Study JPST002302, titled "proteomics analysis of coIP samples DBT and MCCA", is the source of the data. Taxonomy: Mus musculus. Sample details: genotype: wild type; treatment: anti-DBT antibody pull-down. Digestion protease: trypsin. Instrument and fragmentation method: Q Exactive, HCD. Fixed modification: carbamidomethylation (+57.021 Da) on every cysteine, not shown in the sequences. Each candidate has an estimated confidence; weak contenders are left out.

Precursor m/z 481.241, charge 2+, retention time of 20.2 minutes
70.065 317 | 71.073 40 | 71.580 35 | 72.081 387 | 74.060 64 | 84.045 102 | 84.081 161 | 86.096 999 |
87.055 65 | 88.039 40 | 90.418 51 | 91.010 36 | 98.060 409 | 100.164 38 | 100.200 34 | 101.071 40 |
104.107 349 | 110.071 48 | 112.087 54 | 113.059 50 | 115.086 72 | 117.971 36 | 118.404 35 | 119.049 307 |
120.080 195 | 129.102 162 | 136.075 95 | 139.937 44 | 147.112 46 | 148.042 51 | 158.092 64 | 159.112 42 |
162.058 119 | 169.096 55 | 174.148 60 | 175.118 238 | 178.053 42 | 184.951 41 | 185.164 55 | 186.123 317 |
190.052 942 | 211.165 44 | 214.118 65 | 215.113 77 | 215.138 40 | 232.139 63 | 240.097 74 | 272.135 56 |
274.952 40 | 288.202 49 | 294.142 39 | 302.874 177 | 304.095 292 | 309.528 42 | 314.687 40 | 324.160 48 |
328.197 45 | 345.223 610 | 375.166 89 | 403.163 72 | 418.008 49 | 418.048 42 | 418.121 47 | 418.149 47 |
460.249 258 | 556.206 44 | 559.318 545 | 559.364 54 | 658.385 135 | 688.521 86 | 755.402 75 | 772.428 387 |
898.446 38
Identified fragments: 175.12 = y1, 232.14 = y2, 345.22 = y3, 460.25 = y4, 559.32 = y5, 658.39 = y6, 772.43 = y7, 190.05 = b1, 304.10 = b2, 403.16 = b3, 158.09 = y1-NH3, 215.11 = y2-NH3, 328.20 = y3-NH3, 755.40 = y7-NH3, 240.10 = b2-CH4SO, 162.06 = a1, 375.17 = a3, 186.12 = internal-NV-CO, 214.12 = internal-NV, 72.08 = immonium V, 86.10 = immonium L/I, 87.06 = immonium N, 88.04 = immonium D, 112.09 = immonium R-NH3
Likeliest peptide: [Acetyl]-M[Oxidation]NVVDLGR (firm, 99%)
Modified residues: acetylation on the N-terminus and oxidation on M1 | Intensity explained: 60% | Backbone bonds with an ion: 7 of 7 | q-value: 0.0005 | Protein match: Prostamide/prostaglandin F synthase (Prxl2b, Q9DB60) | Species: Mus musculus | Observed mass: 960.467 Da | Order taken from the database: none